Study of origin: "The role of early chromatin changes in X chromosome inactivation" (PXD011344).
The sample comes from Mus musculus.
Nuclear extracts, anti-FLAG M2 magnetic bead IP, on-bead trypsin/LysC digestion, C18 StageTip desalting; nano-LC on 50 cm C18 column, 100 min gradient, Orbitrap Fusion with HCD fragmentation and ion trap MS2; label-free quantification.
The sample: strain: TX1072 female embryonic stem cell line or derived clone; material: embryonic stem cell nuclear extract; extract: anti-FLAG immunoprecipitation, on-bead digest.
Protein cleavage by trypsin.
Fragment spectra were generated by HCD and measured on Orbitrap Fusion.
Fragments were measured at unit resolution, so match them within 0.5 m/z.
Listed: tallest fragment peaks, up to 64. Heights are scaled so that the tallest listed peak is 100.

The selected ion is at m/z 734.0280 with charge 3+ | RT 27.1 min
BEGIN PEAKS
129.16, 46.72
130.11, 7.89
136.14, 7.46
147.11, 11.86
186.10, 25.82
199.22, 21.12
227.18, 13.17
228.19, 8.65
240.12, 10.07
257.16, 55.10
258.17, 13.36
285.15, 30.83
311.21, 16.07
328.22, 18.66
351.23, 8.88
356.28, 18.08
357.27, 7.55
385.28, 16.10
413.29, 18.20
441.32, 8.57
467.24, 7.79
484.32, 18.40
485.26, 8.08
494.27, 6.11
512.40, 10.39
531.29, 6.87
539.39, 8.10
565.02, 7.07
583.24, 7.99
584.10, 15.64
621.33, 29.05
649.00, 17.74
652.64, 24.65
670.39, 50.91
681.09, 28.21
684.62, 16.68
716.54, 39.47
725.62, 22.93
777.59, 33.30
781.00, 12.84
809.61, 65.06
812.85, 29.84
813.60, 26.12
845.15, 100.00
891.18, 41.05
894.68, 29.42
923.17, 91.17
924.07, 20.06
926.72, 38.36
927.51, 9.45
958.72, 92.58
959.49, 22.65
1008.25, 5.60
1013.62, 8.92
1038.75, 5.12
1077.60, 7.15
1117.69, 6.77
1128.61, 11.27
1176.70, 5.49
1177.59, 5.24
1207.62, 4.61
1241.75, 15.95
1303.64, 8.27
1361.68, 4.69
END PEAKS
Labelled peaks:
  147.11 y1 +K
  539.39 y5
  441.32 y8 2+ +REG
  1303.64 y12
  652.64 y12 2+
  681.09 y13 2+ +G
  716.54 y14 2+ +A
  781.00 y15 2+ +E
  809.61 y16 2+ +G
  845.15 y17 2+ +A
  894.68 y18 2+ +V
  923.17 y19 2+ +G
  958.72 y20 2+ +A
  1008.25 y21 2+ +V
  186.10 b3 +AGG
  285.15 b4 +V
  356.28 b5 +A
  413.29 b6 +G
  512.40 b7 +V
  583.24 b8 +A
  494.27 b7-H2O
  328.22 a5
  484.32 a7
  129.16 b2 or y1-H2O
  385.28 a6 or b10 2+
Candidates, best first:
1. AGGVAGVAGEAGPPLDREGSASM[Oxidation]K, 0.99
Modifications: oxidation on M23
Calculated mass: 2199.0590 Da
Share of listed intensity explained: 53%
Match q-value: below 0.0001
Neutral mass: 2199.062 Da
Stretches of unproven order: A1-G3, P13-D16, R17-G19, S20-M23